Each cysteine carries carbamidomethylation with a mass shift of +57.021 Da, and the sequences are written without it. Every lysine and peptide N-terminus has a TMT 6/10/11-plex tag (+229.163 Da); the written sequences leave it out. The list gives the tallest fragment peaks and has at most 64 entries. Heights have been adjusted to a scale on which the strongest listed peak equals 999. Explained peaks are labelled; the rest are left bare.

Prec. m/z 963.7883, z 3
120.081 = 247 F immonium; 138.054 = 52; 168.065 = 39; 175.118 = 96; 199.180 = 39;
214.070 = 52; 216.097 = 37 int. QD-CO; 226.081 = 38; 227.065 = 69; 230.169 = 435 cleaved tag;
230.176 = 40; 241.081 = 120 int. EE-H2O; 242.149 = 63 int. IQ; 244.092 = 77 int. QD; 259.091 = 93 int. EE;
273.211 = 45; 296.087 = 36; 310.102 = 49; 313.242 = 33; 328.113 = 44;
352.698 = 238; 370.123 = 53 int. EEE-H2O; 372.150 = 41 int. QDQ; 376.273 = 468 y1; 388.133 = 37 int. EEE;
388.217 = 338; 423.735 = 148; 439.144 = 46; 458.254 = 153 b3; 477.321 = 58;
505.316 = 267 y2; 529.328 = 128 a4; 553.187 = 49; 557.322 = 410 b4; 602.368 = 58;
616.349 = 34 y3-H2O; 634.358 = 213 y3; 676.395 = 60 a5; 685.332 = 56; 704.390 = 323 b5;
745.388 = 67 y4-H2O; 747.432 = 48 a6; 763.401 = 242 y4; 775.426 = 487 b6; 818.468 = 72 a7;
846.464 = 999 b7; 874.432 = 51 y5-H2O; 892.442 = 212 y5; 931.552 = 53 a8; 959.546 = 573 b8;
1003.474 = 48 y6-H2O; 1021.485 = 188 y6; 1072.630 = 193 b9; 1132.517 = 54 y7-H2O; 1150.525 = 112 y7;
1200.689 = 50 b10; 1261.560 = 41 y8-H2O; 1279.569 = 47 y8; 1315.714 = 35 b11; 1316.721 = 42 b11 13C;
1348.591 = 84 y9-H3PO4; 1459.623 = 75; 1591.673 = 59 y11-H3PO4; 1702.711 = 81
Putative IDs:
1. GGNVFAALIQDQS(ph)EEEEEEEK - 99%
Molecular formula: C114[13C]8H192N27[15N]2O49P; Precursor error: +2.1 ppm; Intensity explained: 80%; Species: Homo sapiens; Precursor neutral mass: 2888.343 Da

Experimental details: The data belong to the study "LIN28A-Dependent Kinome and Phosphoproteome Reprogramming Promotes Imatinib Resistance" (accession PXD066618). Source species: Homo sapiens. SP3 cleanup, LysC/trypsin digestion, TMT-11plex labelling with pervanadate-treated pTyr booster channel; SH2-superbinder pTyr enrichment then Ti4+-IMAC pSer/pThr enrichment; high-pH reversed-phase fractionation; nanoLC C18 on a Q Exactive Plus in DDA mode. Protease for the digest: trypsin. Instrument and fragmentation method: Q Exactive Plus, HCD.